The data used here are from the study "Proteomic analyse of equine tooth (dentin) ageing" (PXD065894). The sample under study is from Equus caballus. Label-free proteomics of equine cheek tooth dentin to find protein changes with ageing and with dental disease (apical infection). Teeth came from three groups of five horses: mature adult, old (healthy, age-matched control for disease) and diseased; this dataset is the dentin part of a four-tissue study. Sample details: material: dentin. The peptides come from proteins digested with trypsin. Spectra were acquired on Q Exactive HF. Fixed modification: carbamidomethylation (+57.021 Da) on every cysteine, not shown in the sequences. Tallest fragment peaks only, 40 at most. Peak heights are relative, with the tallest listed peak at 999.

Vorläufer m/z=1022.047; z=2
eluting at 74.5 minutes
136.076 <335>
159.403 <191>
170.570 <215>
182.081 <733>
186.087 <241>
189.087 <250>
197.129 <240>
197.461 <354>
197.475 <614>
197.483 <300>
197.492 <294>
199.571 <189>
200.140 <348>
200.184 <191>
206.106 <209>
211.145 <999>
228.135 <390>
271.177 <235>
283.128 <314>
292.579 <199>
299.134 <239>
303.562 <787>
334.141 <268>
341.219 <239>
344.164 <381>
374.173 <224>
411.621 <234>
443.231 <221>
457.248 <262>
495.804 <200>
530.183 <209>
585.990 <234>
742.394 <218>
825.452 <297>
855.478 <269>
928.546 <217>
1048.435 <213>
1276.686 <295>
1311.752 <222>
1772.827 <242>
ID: LPVM[+15.9949]VWIHGGGLVLGGASTY
Certainty: 85%
Formula: C95H147N23O25S | Monoisotopic mass: 2042.0659 Da | Matched intensity: 41% | Bond coverage: 7 of 19 | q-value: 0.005 | Species: Equus caballus | Stretches of unproven order: L1-P2, V3-M4, V5-W6, H8-L12, V13-S18
Matched peaks: 136.076 -> imm. Y | 182.081 -> y1 | 186.087 -> internal GGA | 211.145 -> b2 | 228.135 -> internal GGL | 283.128 -> y2 | 344.164 -> internal PVM[+15.9949] | 443.231 -> internal PVM[+15.9949]V | 457.248 -> b4 | 742.394 -> b6 | 855.478 -> b7 | 928.546 -> b8-CH4SO | 1276.686 -> b12 | 1311.752 -> b13-CH4SO